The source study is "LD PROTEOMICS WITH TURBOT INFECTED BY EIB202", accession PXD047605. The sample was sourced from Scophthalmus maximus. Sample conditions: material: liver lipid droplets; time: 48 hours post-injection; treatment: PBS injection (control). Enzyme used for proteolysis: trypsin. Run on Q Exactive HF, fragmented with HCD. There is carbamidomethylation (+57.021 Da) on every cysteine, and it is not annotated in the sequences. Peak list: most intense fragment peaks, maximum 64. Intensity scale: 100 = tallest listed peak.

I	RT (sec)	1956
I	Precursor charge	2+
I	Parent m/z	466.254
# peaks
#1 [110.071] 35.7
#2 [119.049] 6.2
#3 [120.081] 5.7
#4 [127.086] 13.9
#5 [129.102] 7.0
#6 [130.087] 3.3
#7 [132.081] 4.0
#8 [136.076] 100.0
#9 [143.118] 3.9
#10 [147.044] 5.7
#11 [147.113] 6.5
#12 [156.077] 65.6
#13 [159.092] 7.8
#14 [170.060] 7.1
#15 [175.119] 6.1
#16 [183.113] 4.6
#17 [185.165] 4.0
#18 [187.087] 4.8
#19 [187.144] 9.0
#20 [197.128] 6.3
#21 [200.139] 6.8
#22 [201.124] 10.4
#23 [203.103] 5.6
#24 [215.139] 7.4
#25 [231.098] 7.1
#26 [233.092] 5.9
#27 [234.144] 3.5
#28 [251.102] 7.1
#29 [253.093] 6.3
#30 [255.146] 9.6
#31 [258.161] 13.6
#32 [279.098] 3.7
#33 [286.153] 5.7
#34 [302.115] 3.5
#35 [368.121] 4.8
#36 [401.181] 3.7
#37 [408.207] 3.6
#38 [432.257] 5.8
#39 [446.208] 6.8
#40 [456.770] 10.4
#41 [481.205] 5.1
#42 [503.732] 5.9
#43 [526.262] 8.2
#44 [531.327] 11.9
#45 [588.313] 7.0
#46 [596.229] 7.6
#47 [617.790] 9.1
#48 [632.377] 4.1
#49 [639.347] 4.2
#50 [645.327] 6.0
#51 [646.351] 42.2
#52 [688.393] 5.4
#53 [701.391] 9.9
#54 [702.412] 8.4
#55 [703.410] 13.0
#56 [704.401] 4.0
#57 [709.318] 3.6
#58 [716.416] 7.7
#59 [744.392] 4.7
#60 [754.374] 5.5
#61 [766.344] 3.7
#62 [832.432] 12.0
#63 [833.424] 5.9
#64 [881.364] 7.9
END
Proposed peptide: ERDVVWK
How sure: 0.70
Competing matches: ERDDRLK [0.10]
Another sequence also explains some of the peaks.
Ions assigned under the best match: 147.11: y1, 432.26: y3, 531.33: y4, 646.35: y5, 286.15: b2, 401.18: b3, 129.10: y1-H2O, 130.09: y1-NH3, 258.16: a2, 159.09: immonium W